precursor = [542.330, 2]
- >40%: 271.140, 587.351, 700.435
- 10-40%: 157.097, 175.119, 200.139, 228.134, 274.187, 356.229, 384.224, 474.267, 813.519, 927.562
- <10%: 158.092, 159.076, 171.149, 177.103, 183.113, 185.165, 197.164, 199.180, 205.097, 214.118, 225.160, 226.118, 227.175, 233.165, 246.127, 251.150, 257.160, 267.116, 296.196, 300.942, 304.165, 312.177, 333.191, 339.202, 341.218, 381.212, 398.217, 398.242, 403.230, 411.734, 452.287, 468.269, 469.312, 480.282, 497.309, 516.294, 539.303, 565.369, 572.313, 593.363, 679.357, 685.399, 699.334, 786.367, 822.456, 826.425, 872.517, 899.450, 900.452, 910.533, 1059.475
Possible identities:
#1 GVNILLAEVR (0.99)
Modifications: none | Chemical formula: C48H86N14O14 | Monoisotopic mass: 1082.6448 Da | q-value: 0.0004
Peak identities: b2 = 157.10; y1-NH3 = 158.09; y1 = 175.12; int(IL-CO) = 199.18; int(NI-CO) = 200.14; int(VN) = 214.12; int(IL) = 227.18; int(NI) = 228.13; y2-NH3 = 257.16; b3 = 271.14; y2 = 274.19; int(NIL) = 341.22; a4 = 356.23; b4 = 384.22; y3 = 403.23; a5 = 469.31; y4 = 474.27; b5-NH3 = 480.28; b5 = 497.31; y5 = 587.35; b6-NH3 = 593.36; y6 = 700.44; y7 = 813.52; y8-NH3 = 910.53; y8 = 927.56
Apparently also in the isolation window: FGVFIC(cam)LSC(cam)AGVHR, 3+, precursor 541.60. Ions: b2 = 205.10; b3 = 304.17; y2 = 312.18; y4 = 468.27; y5 = 539.30; y6 = 699.33; y7 = 786.37; y8 = 899.45; y9 = 1059.48

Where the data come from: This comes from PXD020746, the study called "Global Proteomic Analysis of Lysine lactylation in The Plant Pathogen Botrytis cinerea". Conditions of this sample: organism: Botrytis cinerea; strain: B05.10; material: mycelium; genotype: wild type; medium: YEPD; extract: anti-lactyllysine enriched tryptic peptides. Protein cleavage by trypsin. MS/MS on Q Exactive HF, fragmentation by HCD.